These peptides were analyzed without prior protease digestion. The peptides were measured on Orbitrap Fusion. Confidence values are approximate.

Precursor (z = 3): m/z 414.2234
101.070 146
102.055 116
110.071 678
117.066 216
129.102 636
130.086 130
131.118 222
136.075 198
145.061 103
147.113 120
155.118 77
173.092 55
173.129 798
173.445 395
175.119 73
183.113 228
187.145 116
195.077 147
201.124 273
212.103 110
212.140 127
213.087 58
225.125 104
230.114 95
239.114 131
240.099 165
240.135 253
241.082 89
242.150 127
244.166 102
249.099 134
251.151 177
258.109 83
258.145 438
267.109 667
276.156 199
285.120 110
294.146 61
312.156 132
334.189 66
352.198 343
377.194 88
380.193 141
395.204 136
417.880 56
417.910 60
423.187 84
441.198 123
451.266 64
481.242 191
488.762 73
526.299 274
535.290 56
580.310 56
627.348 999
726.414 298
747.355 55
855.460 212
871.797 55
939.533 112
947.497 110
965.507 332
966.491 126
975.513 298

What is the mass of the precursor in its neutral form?
Taking the proton mass 1.00728 off the m/z and then multiplying by 3 gives 1239.648 Da.

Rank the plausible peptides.
GSLQEVTIHEK (0.99)

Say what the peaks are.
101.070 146 imm. Q
102.055 116 imm. E
110.071 678 imm. H
117.066 216 a2
129.102 636 y1-H2O
130.086 130 y1-NH3
131.118 222 ?
136.075 198 ?
145.061 103 b2
147.113 120 y1
155.118 77 ?
173.092 55 ?
173.129 798 ?
173.445 395 ?
175.119 73 ?
183.113 228 ?
187.145 116 ?
195.077 147 ?
201.124 273 ?
212.103 110 ?
212.140 127 ?
213.087 58 ?
225.125 104 ?
230.114 95 ?
239.114 131 ?
240.099 165 ?
240.135 253 b3-H2O
241.082 89 ?
242.150 127 ?
244.166 102 ?
249.099 134 ?
251.151 177 ?
258.109 83 ?
258.145 438 b3
267.109 667 ?
276.156 199 y2
285.120 110 ?
294.146 61 ?
312.156 132 ?
334.189 66 TIH-H2O internal
352.198 343 TIH internal
377.194 88 ?
380.193 141 IHE internal
395.204 136 y3-H2O
417.880 56 ?
417.910 60 ?
423.187 84 ?
441.198 123 ?
451.266 64 VTIH internal
481.242 191 TIHE internal
488.762 73 ?
526.299 274 y4
535.290 56 ?
580.310 56 ?
627.348 999 y5
726.414 298 y6
747.355 55 ?
855.460 212 y7
871.797 55 ?
939.533 112 ?
947.497 110 b9-H2O
965.507 332 b9
966.491 126 y8-NH3
975.513 298 ?

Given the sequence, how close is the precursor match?
A theoretical m/z of 414.2226 puts the error at +2.0 ppm.

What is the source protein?
Anaphase-promoting complex subunit 1 (ANAPC1, Q9H1A4), residues 59 to 69.